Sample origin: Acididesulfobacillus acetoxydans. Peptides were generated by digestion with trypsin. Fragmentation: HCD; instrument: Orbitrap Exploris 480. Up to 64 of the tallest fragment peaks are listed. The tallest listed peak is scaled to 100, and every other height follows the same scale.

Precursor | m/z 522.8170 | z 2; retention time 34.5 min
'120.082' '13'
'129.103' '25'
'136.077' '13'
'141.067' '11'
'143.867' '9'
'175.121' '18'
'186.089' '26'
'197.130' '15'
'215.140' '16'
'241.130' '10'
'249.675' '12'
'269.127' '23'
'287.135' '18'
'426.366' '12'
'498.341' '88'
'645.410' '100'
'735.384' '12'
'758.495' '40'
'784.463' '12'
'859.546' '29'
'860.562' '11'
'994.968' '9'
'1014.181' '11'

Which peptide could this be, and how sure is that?
ANTLFPLLR - high, 99%

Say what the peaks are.
645.41 y5
498.34 y4
758.50 y6
859.55 y7
186.09 b2
269.13 b3-H2O
287.14 b3
175.12 y1
215.14 internal-TL
197.13 internal-TL-H2O
120.08 imm F
249.68 y4++